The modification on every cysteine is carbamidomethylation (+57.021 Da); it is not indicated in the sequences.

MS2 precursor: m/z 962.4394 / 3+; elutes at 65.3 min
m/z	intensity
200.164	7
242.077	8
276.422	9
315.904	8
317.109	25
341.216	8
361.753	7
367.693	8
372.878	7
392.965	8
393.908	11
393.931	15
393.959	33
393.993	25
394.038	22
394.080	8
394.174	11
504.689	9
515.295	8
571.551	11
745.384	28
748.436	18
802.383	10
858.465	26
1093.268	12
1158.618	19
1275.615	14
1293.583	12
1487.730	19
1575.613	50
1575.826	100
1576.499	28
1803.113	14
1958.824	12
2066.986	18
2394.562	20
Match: DSGGQSGSSEFVM[Oxidation]IDDVSNVLTERPDK
Conf.: 0.60
Other candidates: none
Explained peaks:
b3-H2O: 242.077
b4: 317.109
y4: 515.295
y6: 745.384
y7: 858.465
y10: 1158.618
y13: 1487.730

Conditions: The sample derives from Schistosoma mansoni. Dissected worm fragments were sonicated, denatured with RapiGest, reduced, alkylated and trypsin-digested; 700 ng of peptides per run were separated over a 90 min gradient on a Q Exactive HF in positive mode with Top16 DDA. Sample conditions: material: esophageal fragment of adult worm; time: adult, 45 days after mouse infection. Digested with trypsin. Measured on Q Exactive HF.